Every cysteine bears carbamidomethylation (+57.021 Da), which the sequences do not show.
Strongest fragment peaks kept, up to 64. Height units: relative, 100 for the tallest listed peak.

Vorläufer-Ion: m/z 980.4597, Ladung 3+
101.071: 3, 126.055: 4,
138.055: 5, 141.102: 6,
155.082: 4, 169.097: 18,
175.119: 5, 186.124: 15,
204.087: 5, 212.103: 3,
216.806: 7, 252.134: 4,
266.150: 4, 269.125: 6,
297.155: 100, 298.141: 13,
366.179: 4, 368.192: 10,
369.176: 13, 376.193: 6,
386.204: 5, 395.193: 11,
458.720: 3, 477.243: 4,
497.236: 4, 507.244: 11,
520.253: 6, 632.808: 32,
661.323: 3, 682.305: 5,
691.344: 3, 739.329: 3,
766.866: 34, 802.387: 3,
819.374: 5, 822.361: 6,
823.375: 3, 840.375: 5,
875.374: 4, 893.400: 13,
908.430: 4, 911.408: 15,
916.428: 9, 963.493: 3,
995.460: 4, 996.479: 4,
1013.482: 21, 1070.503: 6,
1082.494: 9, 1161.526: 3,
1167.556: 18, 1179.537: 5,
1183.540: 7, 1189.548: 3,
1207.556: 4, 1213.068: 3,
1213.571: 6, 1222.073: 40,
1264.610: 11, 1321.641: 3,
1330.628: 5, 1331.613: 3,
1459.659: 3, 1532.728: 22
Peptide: [Acetyl]-SAPAQPPAEGTEGTAPGGGPPGPPPNMTSNR 99%
Modified residues: acetylation on the N-terminus
Calculated mass: 2938.3515 Da
Bond coverage: 16 of 30
Protein match: Vesicle-associated membrane protein 1 (VAMP1, P23763)
Position in protein: 2-32
Taxon: Homo sapiens
Ions assigned: 297.155 internal PAQ | 1222.073 y26++ | 766.866 y16++ | 632.808 y12++ | 1532.728 y16+ | 1013.482 y9+ | 1167.556 y11+ | 169.097 internal AP | 369.176 b4+ | 298.141 b3+ | 395.193 internal PPAE | 1264.610 y12+ | 507.244 y9++ | 368.192 internal APAQ | 916.428 y8+ | 1213.571 y26-NH3++ | 141.102 internal AP-CO | 1070.503 y10+ | 376.193 y3+ | 269.125 internal PGGG | 819.374 y7+ | 175.119 y1+ | 477.243 y4+ | 497.236 b5+ | 266.150 internal PPA | 252.134 internal GPP | 995.460 y9-H2O+ | 366.179 internal PGGGP | 155.082 internal PG | 1321.641 y13+ | 1213.068 y26-H2O++ | 661.323 y13++ | 691.344 b7+ | 101.071 imm Q | 458.720 y8++ | 802.387 y17++ | 212.103 internal PN

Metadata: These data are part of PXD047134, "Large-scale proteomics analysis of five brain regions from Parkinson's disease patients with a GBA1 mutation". Sample species: Homo sapiens. Sample conditions: material: brain tissue; clinical group: idiopathic Parkinson's disease. enzyme=trypsin. Recorded with HCD fragmentation (instrument: Q Exactive HF).